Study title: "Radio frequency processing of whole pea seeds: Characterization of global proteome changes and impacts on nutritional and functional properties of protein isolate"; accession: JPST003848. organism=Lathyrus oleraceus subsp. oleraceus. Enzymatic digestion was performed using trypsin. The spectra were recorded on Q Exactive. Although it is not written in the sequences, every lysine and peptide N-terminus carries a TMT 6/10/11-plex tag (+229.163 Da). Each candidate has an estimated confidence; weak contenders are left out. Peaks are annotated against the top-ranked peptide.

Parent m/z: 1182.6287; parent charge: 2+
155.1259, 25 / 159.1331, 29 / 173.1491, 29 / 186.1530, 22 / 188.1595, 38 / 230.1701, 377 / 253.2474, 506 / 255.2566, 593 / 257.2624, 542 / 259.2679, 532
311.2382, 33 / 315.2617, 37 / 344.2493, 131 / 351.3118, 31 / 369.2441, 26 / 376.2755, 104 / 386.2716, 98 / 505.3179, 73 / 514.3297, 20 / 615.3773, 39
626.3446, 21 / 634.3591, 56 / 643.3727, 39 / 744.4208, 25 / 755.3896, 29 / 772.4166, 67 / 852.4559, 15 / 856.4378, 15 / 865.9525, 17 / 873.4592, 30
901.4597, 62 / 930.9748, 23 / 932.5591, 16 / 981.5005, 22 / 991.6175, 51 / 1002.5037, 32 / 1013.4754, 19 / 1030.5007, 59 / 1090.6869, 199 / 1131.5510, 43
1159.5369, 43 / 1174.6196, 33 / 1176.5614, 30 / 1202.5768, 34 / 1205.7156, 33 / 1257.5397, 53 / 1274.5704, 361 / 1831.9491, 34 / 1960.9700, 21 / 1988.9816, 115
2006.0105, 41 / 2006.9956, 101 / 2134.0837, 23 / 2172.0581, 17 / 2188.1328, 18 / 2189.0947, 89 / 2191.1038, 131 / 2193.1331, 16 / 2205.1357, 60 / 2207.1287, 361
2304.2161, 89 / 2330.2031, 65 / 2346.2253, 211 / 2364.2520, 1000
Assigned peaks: 376.2755 [y1], 505.3179 [y2], 634.3591 [y3], 991.6175 [y4], 1090.6869 [y5], 1205.7156 [y6], 386.2716 [b1], 514.3297 [b2], 643.3727 [b3], 772.4166 [b4], 901.4597 [b5], 1030.5007 [b6], 1159.5369 [b7], 1274.5704 [b8], 865.9525 [b10^2], 1988.9816 [b12], 1960.9700 [y12-18], 626.3446 [b3-17], 755.3896 [b4-17], 1013.4754 [b6-17], 1257.5397 [b8-17], 615.3773 [a3], 744.4208 [a4], 873.4592 [a5], 1002.5037 [a6], 1131.5510 [a7], 2364.2520 [precursor], 230.1701 [tag ion]
Candidate sequences: {"RQEEEEEDVKEEK": "99%"}
PTMs: only the fixed ones
Chemical formula: C91[13C]12H169N22[15N]3O37
Cleavages seen: 12 of 12
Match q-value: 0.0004
Source protein: Cupin type-1 domain-containing protein (KIW84_032049, A0A9D4XTC5)
Location: 351-363
Organism: Pisum sativum